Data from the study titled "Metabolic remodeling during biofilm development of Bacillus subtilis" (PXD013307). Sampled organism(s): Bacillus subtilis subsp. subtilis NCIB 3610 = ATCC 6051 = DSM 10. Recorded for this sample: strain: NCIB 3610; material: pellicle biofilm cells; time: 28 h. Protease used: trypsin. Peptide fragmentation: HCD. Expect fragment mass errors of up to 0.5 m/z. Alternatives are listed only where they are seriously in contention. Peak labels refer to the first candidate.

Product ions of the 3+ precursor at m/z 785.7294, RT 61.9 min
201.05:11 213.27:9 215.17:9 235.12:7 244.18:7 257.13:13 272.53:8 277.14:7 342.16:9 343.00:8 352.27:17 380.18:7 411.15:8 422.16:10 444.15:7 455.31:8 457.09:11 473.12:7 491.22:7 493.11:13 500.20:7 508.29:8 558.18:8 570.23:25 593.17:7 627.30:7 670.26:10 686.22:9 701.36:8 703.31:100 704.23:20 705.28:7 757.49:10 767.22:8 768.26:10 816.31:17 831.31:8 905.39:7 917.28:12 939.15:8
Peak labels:
ion	m/z
y3 +SC[Carbamidomethyl]R	422.16
y4 +A	493.11
y6 +PI	703.31
y6^2	352.27
y7 +L	816.31
y8 +T	917.28
b2 +SI	201.05
b4 +QQ	457.09
b5 +I	570.23
y6-NH3	686.22
y6 iso1	704.23
Ranked matches:
1. SIQQIFETSFEQTLPIASC[Carbamidomethyl]R | 90%
Modified residues: carbamidomethylation on C19
Formula: C103H163N27O34S
Calculated monoisotopic mass: 2354.1576 Da
Bonds covered: 8 of 19
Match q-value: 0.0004
Observed mass: 2354.166 Da